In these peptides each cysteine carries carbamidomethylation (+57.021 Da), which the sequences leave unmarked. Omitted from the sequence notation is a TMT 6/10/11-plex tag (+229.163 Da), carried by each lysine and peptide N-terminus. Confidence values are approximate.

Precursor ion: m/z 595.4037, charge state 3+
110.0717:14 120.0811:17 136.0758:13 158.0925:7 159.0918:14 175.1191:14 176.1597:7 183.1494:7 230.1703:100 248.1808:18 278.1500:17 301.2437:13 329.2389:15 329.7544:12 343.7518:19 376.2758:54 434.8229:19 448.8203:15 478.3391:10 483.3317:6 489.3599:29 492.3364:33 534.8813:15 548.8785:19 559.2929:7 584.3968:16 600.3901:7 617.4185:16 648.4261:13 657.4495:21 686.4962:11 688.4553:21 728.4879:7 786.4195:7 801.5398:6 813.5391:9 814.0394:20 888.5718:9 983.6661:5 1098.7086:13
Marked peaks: 230.17: tag ion; 301.24: a1; 329.24: b1; 343.75: b2++; 376.28: y1; 448.82: b4++; 483.33: b5-H2O++; 489.36: y2; 492.34: b5++; 548.88: b6++; 584.40: b7++; 600.39: y3-NH3; 617.42: y3; 648.43: b8++; 686.50: b2; 688.46: y4; 728.49: y9++; 801.54: y5; 888.57: y6; 983.67: b5; 1098.71: y8
Peptide candidates:
1. VKPLSLAQLK 99%
Modified residues: only the fixed ones
Formula: C75[13C]12H153N16[15N]3O19
Error: -0.6 ppm
Share of listed intensity explained: 63%
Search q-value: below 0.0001
Protein match: Heat shock protein DnaJ-like (Synpcc7942_2306, Q31KT3)
Residues: 62-71
Organism: Synechococcus elongatus
Measured neutral mass: 1783.189 Da

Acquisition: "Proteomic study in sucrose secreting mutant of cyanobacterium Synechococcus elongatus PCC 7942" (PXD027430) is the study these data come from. Sample origin: Synechococcus elongatus PCC 7942 = FACHB-805. Digestion of the proteins employed trypsin. Instrument | Q Exactive HF.